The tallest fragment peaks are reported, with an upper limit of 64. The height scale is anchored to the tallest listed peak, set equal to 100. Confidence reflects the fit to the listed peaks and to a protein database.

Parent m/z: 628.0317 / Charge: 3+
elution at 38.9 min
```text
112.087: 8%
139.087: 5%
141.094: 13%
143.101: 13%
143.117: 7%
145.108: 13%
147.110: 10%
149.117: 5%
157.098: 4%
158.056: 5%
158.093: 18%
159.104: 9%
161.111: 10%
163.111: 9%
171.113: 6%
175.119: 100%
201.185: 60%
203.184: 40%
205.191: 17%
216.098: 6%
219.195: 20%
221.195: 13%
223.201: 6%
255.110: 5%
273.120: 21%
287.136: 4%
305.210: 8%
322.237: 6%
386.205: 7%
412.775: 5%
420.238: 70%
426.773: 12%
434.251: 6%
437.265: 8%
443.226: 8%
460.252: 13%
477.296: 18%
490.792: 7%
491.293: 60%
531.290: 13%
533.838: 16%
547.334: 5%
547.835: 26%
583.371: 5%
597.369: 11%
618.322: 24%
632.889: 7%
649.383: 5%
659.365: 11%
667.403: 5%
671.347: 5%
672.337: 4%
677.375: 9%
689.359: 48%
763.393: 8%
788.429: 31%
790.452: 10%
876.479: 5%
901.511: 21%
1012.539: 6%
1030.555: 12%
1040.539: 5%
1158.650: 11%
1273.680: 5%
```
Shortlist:
1. [iTRAQ8plex]-DK[iTRAQ8plex]ELVASAGLDR (99%)
Mods: an iTRAQ 8-plex tag on the N-terminus and an iTRAQ 8-plex tag on K2 | Calculated monoisotopic mass: 1881.0781 Da | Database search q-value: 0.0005 | Measured neutral mass: 1881.073 Da | Stretches of unproven order: G9-D11
Interpreted peaks: imm(R-NH3) = 112.087 | internal VA-CO = 143.117 | y1-NH3 = 158.093 | internal VA = 171.113 | y1 = 175.119 | internal SAG = 216.098 | y2-NH3 = 273.120 | internal ASAG = 287.136 | whole tag = 305.210 | y3-NH3 = 386.205 | b1 = 420.238 | b2^2 = 426.773 | y4-NH3 = 443.226 | y4 = 460.252 | b3^2 = 491.293 | y5 = 531.290 | b4^2 = 547.835 | b5^2 = 597.369 | y6 = 618.322 | b6^2 = 632.889 | b7-H2O^2 = 667.403 | y7-H2O = 671.347 | y7-NH3 = 672.337 | y7 = 689.359 | y8 = 788.429 | y9 = 901.511 | y10-H2O = 1012.539 | y10 = 1030.555

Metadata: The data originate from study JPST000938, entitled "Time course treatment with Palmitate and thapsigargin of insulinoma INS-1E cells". Taxonomy: Rattus rattus. Recorded for this sample: material: INS-1E insulinoma cells; strain: INS-1E. Proteolysis was carried out with trypsin. Setup: LTQ Orbitrap Velos, HCD.